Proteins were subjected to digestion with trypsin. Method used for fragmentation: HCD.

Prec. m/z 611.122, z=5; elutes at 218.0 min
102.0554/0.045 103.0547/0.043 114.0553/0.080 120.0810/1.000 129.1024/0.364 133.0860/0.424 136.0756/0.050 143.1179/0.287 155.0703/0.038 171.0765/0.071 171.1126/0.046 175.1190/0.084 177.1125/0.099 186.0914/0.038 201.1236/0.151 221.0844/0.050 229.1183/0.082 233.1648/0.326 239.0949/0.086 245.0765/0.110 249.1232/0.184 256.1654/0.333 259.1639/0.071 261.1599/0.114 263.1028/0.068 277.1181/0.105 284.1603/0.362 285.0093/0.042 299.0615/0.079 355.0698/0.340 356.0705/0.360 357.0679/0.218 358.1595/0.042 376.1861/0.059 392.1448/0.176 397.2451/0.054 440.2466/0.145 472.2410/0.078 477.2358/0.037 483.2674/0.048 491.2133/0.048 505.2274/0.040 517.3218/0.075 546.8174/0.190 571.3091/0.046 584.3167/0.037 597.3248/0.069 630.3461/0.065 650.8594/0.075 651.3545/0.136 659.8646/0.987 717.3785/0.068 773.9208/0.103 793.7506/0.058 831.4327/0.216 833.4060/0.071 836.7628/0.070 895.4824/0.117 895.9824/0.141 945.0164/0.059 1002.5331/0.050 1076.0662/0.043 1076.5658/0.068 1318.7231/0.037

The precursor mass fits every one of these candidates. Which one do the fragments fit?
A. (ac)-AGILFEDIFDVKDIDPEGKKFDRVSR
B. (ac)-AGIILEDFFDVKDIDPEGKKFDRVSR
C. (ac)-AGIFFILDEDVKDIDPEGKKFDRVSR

(ac)-AGILFEDIFDVKDIDPEGKKFDRVSR (A). b and y ions matched: 22 for A, 20 for B and 18 for C.

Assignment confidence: secure, 99%
Interpreted peaks: 175.1190 (y1) | 517.3218 (y4) | 259.1639 (y4++) | 546.8174 (y9++) | 1318.7231 (y11) | 659.8646 (y11++) | 440.2466 (y11+++) | 717.3785 (y12++) | 773.9208 (y13++) | 831.4327 (y14++) | 895.4824 (y15++) | 597.3248 (y15+++) | 945.0164 (y16++) | 630.3461 (y16+++) | 1002.5331 (y17++) | 1076.0662 (y18++) | 793.7506 (y20+++) | 836.7628 (y21+++) | 114.0553 (b1) | 171.0765 (b2) | 284.1603 (b3) | 397.2451 (b4) | 650.8594 (y11-H2O++) | 651.3545 (y11-NH3++) | 256.1654 (a3) | 143.1179 (internal GI-CO) | 171.1126 (internal GI) | 201.1236 (internal DI-CO) | 229.1183 (internal DI) | 233.1648 (internal LF-CO) | 245.0765 (internal ED) | 249.1232 (internal FE-CO) | 261.1599 (internal LF) | 263.1028 (internal FD) | 277.1181 (internal FE) | 358.1595 (internal EDI) | 376.1861 (internal DIF) | 392.1448 (internal FED) | 472.2410 (internal KDID) | 491.2133 (internal DIFD) | 505.2274 (internal LFED) | 102.0554 (immonium E) | 120.0810 (immonium F) | 895.9824 (y15++ iso1) | 1076.5658 (y18++ iso1)